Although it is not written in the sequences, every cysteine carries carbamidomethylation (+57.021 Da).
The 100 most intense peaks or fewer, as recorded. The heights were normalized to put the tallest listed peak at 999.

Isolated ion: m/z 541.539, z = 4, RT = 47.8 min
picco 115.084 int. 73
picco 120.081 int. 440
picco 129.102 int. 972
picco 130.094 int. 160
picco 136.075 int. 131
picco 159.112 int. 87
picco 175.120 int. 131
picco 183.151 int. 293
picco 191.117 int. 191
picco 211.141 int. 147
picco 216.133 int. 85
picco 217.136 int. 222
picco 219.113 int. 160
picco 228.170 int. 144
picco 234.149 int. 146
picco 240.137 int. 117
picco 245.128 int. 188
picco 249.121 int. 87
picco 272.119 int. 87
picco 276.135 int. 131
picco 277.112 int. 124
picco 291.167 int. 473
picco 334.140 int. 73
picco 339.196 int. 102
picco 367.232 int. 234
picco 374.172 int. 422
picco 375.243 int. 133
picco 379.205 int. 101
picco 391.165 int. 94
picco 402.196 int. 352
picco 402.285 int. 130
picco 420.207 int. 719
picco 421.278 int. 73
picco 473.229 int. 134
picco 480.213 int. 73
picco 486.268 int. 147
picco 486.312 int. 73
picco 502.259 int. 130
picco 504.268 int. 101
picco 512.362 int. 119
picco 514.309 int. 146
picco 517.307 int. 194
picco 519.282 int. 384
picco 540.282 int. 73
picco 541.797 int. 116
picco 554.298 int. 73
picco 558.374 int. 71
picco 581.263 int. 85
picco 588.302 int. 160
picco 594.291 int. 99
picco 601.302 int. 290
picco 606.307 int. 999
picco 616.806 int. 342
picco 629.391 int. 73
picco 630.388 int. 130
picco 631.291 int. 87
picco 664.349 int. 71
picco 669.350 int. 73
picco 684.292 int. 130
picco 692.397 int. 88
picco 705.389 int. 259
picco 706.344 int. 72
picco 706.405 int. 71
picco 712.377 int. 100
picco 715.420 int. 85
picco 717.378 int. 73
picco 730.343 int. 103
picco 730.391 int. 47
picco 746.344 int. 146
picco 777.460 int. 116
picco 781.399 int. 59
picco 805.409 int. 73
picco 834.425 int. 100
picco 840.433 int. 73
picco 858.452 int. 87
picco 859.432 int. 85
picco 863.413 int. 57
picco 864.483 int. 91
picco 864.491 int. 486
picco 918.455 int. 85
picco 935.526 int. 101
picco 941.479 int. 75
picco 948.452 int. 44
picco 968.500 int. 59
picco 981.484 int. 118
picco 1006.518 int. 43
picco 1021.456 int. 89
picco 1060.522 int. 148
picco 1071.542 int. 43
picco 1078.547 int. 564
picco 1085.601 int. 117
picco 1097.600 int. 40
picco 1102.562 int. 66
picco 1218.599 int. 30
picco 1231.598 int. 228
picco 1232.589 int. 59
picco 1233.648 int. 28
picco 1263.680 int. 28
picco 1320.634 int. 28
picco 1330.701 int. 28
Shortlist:
1) VKPLFQDEKPFEVSVEGSK: 0.99
PTMs: none
Chemical formula: C99H155N23O31
Theoretical neutral mass: 2162.1259 Da
Cleavages seen: 11 of 18
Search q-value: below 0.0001
Precursor neutral mass: 2162.127 Da
Residues the ladder does not order: V1-K2, P3-L4, F5-K9, S18-K19
Explained peaks:
F immonium	120.081
y1-H2O	129.102
b2-NH3	211.141
y2-H2O	216.133
b2	228.170
y2	234.149
y3	291.167
internal-PFE	374.172
internal-FQD	391.165
y4-H2O	402.196
y4	420.207
b4-NH3	421.278
y5-NH3	502.259
y5	519.282
y6-H2O	588.302
internal-PLFQD	601.302
y6	606.307
y7	705.389
internal-PLFQDE	730.343
y8	834.425
y15++	863.413
y17++	968.500
y9	981.484
y10-H2O	1060.522
y10	1078.547
b9	1085.601

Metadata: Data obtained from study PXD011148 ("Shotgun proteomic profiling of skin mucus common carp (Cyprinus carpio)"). Sample: Cyprinus carpio. Sample details: material: skin mucus; treatment: Ichthyophthirius multifiliis exposure by cohabitation; time: 9 days post-exposure; group: exposed 9 days. The peptides come from proteins digested with trypsin. The instrument in this experiment was TripleTOF 5600.